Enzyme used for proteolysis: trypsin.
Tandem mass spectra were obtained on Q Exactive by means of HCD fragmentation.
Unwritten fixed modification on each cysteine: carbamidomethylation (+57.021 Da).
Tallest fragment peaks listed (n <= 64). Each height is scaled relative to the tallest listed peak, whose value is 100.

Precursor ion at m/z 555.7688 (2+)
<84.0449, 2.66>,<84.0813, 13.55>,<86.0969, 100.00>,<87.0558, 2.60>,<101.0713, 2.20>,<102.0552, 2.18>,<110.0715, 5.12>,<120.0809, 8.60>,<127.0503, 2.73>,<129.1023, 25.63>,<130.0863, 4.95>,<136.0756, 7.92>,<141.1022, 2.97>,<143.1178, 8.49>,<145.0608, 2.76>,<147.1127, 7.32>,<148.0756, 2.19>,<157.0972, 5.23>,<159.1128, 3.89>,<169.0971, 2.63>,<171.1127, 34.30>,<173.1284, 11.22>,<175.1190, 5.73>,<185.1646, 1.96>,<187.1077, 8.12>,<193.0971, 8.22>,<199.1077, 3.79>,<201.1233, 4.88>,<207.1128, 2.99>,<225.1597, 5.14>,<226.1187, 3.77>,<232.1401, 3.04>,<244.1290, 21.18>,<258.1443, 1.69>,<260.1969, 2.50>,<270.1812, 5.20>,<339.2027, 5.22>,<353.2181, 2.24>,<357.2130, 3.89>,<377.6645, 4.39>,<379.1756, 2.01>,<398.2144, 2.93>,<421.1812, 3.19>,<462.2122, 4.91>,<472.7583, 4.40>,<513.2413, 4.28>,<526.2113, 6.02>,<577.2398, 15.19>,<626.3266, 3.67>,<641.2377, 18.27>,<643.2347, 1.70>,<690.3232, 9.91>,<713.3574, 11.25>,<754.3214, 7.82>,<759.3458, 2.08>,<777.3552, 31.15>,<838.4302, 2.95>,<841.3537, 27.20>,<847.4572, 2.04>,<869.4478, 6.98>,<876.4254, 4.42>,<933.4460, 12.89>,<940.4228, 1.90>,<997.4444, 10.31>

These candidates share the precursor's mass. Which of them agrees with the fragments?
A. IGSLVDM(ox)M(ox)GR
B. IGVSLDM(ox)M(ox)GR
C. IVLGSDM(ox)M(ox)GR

Option B. The matched b and y ions number 9 for A, 14 for B and 6 for C.

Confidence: 99%
Fragment ions: 175.1190 y1, 232.1401 y2, 379.1756 y3, 526.2113 y4, 641.2377 y5, 754.3214 y6, 377.6645 y6^2, 841.3537 y7, 421.1812 y7^2, 940.4228 y8, 997.4444 y9, 171.1127 b2, 270.1812 b3, 357.2130 b4, 462.2122 y4-CH4SO, 577.2398 y5-CH4SO, 690.3232 y6-CH4SO, 777.3552 y7-CH4SO, 876.4254 y8-CH4SO, 933.4460 y9-CH4SO, 339.2027 b4-H2O, 143.1178 a2, 129.1023 int GV-CO, 157.0972 int GV, 159.1128 int VS-CO, 169.0971 int VS-H2O, 173.1284 int SL-CO, 187.1077 int VS, 201.1233 int SL, 226.1187 int GVS-H2O, 244.1290 int GVS, 86.0969 imm(L/I)